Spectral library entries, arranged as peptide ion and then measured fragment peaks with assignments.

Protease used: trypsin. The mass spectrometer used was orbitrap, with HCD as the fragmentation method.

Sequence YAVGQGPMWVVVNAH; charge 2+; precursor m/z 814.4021
[101.071,142] "Imm-Q"
[102.055,75]
[110.071,275] "Imm-H"
[120.081,361]
[129.102,247] "int VG-CO"
[130.065,97]
[136.076,1000] "Imm-Y"
[143.118,269] "int AV-CO"
[147.113,131]
[155.081,94] "int GP"
[156.077,594] "y1+"
[157.097,234] "int VG"
[159.092,515] "Imm-W"
[171.113,167] "int AV"
[174.124,104]
[175.119,222]
[183.150,122]
[185.092,295]
[186.087,168] "int GQ"
[201.124,80]
[207.113,639] "a2+"
[211.144,138]
[214.155,69]
[215.139,116]
[227.114,219] "y2+"
[229.103,87] "int PM"
[235.108,956] "b2+"
[242.150,118]
[255.144,73]
[258.161,71]
[261.156,85]
[280.166,72]
[285.155,128] "int VGQ"
[298.176,312]
[313.188,69] "int VVN"
[321.155,76]
[326.173,76]
[334.177,83] "b3+"
[341.158,301] "y3+"
[354.167,139]
[371.193,143]
[415.180,160] "int PMW"
[440.225,288] "y4+"
[456.258,72]
[472.199,84] "int GPMW"
[474.231,125]
[484.252,68]
[486.302,110]
[514.249,120] "int PMWV"
[539.294,279] "y5+"
[543.275,79]
[571.270,140]
[613.316,87] "int PMWVV"
[638.363,187] "y6+"
[670.340,79]
[824.442,92] "y7+"
[941.508,71]
[956.508,114]
[988.519,71]
[1028.532,68]
[1045.543,538]
[1109.553,88] "y10+"
[1144.610,387]
[1330.697,181]
Match confidence: near certain, 99%

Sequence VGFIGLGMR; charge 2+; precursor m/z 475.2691
[104.053,22] "Imm-M"
[110.072,30]
[112.087,19] "Imm-R-NH3"
[113.071,18]
[115.087,14]
[116.071,10]
[120.081,1000] "Imm-F"
[129.103,65] "a2+"
[130.087,10]
[136.076,23]
[143.119,21] "int IG-CO"
[147.114,14]
[157.098,124] "b2+"
[158.093,75] "y1-NH3+"
[159.092,27]
[161.075,18] "int GM-CO"
[166.062,15]
[170.061,23]
[171.114,24] "int IG"
[175.120,196] "y1+"
[177.103,62] "int GF-CO"
[181.109,27]
[189.070,26] "int GM"
[192.078,18]
[197.129,23]
[200.141,18]
[203.118,15]
[205.098,35] "int GF"
[209.104,31]
[225.160,10]
[228.135,50] "int GLG"
[231.114,14]
[233.166,132] "int FI-CO"
[259.145,37]
[261.161,20] "int FI"
[271.177,12]
[283.177,22]
[289.134,40] "y2-NH3+"
[304.167,106] "b3+"
[306.162,11] "y2+"
[318.182,24] "int GFI"
[343.212,12]
[345.225,22]
[346.156,84] "y3-NH3+"
[359.177,12] "int GLGM"
[363.183,83] "y3+"
[375.204,30] "int GFIG"
[389.256,11]
[456.261,17] "b5-H2O+"
[459.240,29] "y4-NH3+"
[498.251,26]
[515.277,10]
[516.262,59] "y5-NH3+"
[533.289,740] "y5+"
[629.348,18] "y6-NH3+"
[646.373,352] "y6+"
[740.374,49]
[762.453,13]
[793.443,111] "y7+"
[833.429,13]
[850.465,423] "y8+"
Match confidence: near certain, 99%

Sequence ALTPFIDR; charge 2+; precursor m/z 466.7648
[110.072,39]
[112.087,29] "Imm-R-NH3"
[120.081,183] "Imm-F"
[129.103,176]
[130.066,32]
[130.087,42]
[136.076,338]
[147.114,75]
[153.103,56]
[157.134,904] "a2+"
[158.093,41] "y1-NH3+"
[159.092,64]
[169.135,32]
[171.114,86] "int TP-CO"
[175.120,464] "y1+"
[181.098,82] "int TP-H2O"
[183.150,123]
[185.130,632] "b2+"
[186.123,54]
[187.145,31] "int LT-CO"
[199.109,46] "int TP"
[199.182,47]
[209.093,36]
[211.145,180]
[215.140,64] "int LT"
[217.135,168] "int PF-CO"
[227.176,36]
[233.166,45]
[240.172,37]
[245.130,173] "int PF"
[249.161,37]
[258.162,41]
[262.141,125]
[273.121,79] "y2-NH3+"
[281.199,30]
[286.178,66] "b3+"
[290.148,80] "y2+"
[324.181,422] "y5++"
[324.229,111]
[346.178,30] "int TPF"
[349.727,28]
[358.214,31] "int PFI"
[365.699,31] "y6-H2O++"
[375.227,60]
[386.205,52] "y3-NH3+"
[403.232,276] "y3+"
[414.199,28]
[449.061,28]
[458.311,29]
[473.241,32] "int PFID"
[485.276,29]
[488.311,59]
[533.274,29] "y4-NH3+"
[550.302,601] "y4+"
[561.807,36]
[582.291,27]
[599.318,74]
[601.395,38]
[630.328,75] "y5-NH3+"
[647.355,1000] "y5+"
[698.453,69]
[704.377,116]
[748.404,252] "y6+"
[758.387,71]
Match confidence: near certain, 99%

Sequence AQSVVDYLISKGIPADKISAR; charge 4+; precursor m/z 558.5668
[101.071,102] "Imm-Q"
[110.072,98]
[120.081,551]
[129.103,518]
[130.066,251]
[130.087,150]
[136.076,545] "Imm-Y"
[141.103,208]
[147.113,235]
[159.092,717]
[159.114,676]
[166.051,150]
[169.134,697]
[171.150,97]
[174.088,125]
[175.120,227] "y1+"
[183.077,372] "b2-NH3+"
[183.114,101]
[187.109,454]
[197.129,509]
[199.181,147]
[200.104,436] "b2+"
[201.124,845]
[202.083,143]
[216.135,173]
[221.129,669]
[229.118,96]
[233.166,97]
[249.125,300]
[249.161,94]
[251.103,136]
[261.159,95]
[272.177,307]
[279.098,189]
[296.198,179]
[300.172,96]
[333.190,144] "y3+"
[378.167,188] "int VDY"
[389.252,99]
[392.183,163] "int DYL"
[429.247,299] "y8++"
[443.765,281]
[446.275,161] "y4+"
[460.291,153]
[574.370,195] "y5+"
[578.348,94] "y11++"
[591.332,435]
[621.866,115] "y12++"
[651.348,188]
[678.911,97]
[689.396,122] "y6+"
[690.400,987]
[734.950,111] "y14++"
[760.434,132] "y7+"
[789.470,356]
[798.417,291]
[857.489,1000] "y8+"
[873.997,100] "y16++"
[886.522,541]
[900.382,360]
[1013.470,269]
[1027.595,389] "y10+"
[1199.549,103]
[1242.725,235] "y12+"
Match confidence: near certain, 99%